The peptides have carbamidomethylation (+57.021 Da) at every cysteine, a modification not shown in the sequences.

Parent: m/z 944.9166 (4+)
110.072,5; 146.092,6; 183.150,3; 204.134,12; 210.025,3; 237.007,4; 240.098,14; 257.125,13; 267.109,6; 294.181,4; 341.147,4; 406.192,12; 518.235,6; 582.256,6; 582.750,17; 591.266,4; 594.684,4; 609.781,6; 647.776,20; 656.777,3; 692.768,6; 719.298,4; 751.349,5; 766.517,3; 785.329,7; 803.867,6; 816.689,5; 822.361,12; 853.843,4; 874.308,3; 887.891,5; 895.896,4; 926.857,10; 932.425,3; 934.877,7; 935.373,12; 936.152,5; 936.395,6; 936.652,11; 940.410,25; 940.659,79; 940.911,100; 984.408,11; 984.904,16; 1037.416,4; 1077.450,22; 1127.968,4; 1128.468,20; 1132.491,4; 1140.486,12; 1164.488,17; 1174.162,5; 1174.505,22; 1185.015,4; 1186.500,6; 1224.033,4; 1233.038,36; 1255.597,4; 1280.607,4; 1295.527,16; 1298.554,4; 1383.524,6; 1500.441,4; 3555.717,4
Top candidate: (+43.01)-HYKHEDAKEMPLTWVQDEIWCHDSYESDGK, probability 90%
Monoisotopic mass: 3775.6308 Da
Explained intensity: 57%
Measured neutral mass: 3775.637 Da
Annotated peaks: {"204.13": "y2", "406.19": "y4", "785.33": "y7", "1037.42": "y9", "1383.52": "y11", "934.88": "y15++", "984.41": "y16++", "1077.45": "y17++", "1127.97": "y18++", "1233.04": "y20++", "822.36": "y20+++", "1298.55": "y21++", "591.27": "b9++", "1224.03": "y20-H2O++", "518.24": "b8-NH3++", "803.87": "b13-NH3++", "940.41": "precursor-H2O++++", "940.66": "precursor-NH3++++", "267.11": "int(HE)", "110.07": "immonium H", "935.37": "y15++ iso1", "940.91": "precursor-NH3++++ iso1", "984.90": "y16++ iso1"}

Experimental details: The analysed material came from Homo sapiens. Fragment ions were generated by HCD.